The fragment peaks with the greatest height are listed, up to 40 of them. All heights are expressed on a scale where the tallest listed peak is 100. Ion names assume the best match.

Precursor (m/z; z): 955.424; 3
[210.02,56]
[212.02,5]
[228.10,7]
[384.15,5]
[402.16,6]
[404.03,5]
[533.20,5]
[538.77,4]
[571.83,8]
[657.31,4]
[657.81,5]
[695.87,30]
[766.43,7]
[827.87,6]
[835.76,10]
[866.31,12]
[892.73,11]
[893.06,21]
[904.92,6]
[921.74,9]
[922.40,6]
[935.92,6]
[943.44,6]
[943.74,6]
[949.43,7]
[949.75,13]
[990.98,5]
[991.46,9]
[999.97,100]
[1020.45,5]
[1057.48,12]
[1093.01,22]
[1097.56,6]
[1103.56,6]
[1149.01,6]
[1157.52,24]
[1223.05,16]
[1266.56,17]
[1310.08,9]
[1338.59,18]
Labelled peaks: no assignments
Rank 1: none found
Neutral mass: 2863.250 Da

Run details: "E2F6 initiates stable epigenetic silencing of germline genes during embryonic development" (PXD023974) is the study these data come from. The sample was prepared from Mus musculus. Anti-HA microbead immunoprecipitation from 1 mg nuclear extract, SDS elution, methanol/ammonium acetate precipitation, trypsin digestion; nanoLC-MS/MS on EASY-nLC 1000 with Q Exactive Plus, 160 min gradient; Mascot/Proline identification, spectral count quantification. Sample conditions: strain: E14TG2a embryonic stem cells; material: nuclear extract; genotype: control (no tagged E2F6); treatment: anti-HA immunoprecipitation. MS instrument: Q Exactive Plus.